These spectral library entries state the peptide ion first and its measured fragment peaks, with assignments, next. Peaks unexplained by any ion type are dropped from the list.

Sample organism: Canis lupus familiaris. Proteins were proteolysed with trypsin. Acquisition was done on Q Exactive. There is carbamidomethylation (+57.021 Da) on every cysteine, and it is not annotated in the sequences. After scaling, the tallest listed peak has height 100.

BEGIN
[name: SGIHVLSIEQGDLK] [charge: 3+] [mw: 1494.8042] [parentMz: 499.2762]
| mass | RelativeIntensity | annotation |
| ----- | ----- | ----- |
| 102.055 | 48 | E immonium |
| 110.072 | 68 | H immonium |
| 129.102 | 50 | y1-H2O |
| 130.086 | 32 | y1-NH3 |
| 147.113 | 63 | y1 |
| 260.197 | 100 | y2 |
| 301.114 | 15 | int. QGD |
| 367.209 | 16 | a4 |
| 395.204 | 63 | b4 |
| 432.246 | 39 | y4 |
| 466.277 | 28 | a5 |
| 494.272 | 66 | b5 |
| 543.280 | 36 | y5-NH3 |
| 560.305 | 27 | y5 |
| 607.357 | 32 | b6 |
| 671.334 | 30 | y6-H2O |
| 676.378 | 54 | y12++ |
| 689.348 | 38 | y6 |
| 694.390 | 39 | b7 |
END
Estimated confidence: confident

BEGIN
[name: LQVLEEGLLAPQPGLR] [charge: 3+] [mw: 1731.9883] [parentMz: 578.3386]
| mass | RelativeIntensity | annotation |
| ----- | ----- | ----- |
| 101.072 | 17 | Q immonium |
| 175.119 | 27 | y1 |
| 242.151 | 25 | b2 |
| 334.197 | 17 | y6++ |
| 341.218 | 14 | b3 |
| 425.249 | 17 | y4-NH3 |
| 442.277 | 63 | y4 |
| 667.390 | 100 | y6 |
| 738.424 | 26 | y7 |
| 769.399 | 8 | b7 |
| 851.500 | 15 | y8 |
END
Estimated confidence: confident